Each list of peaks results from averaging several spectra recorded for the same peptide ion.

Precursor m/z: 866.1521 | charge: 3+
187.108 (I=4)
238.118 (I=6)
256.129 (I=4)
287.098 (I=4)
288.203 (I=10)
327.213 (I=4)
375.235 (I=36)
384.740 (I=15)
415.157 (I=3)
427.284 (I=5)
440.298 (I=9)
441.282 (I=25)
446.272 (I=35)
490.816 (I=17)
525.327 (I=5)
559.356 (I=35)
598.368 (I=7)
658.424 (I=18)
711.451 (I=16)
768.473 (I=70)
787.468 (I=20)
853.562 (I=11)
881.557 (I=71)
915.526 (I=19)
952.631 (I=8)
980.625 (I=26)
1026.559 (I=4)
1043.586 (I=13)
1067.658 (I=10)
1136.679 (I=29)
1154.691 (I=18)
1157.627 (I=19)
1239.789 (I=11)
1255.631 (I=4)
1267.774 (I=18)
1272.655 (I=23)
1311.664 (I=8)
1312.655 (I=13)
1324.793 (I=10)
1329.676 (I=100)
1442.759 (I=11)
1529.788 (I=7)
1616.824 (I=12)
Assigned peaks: y2 288.203, y3 375.235, y4 446.272, y5 559.356, y6 658.424, y7 787.468, y8 915.526, y9 1043.586, y10 1157.627, y11 1272.655, y12 1329.676, y13 1442.759, y14 1529.788, y15 1616.824, b3 327.213, b4 440.298, b6 598.368, b7 711.451, b8 768.473, b8²⁺ 384.740, b9 881.557, b9²⁺ 441.282, b10 980.625, b10²⁺ 490.816, b11 1067.658, b12 1154.691, b13 1267.774, b14 1324.793, y9-NH3 1026.559, y11-NH3 1255.631, y12-H2O 1311.664, y12-NH3 1312.655, b11-H2O²⁺ 525.327, b12-H2O 1136.679, a9 853.562, a10 952.631, a13 1239.789, internal-VS 187.108, internal-GN[Deamidated]N 287.098, internal-GN[Deamidated]NQ 415.157
Top candidate: RAVITGLGIVSSIGN[Deamidated]NQQEVLASLR [75%] or RAVITGLGIVSSIGNN[Deamidated]QQEVLASLR [20%]
Source protein: 3-oxoacyl-[acyl-carrier-protein] synthase 1 (fabB, P0A953)
Organism: Escherichia coli

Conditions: Taxonomy: Escherichia coli. Frag. method: HCD.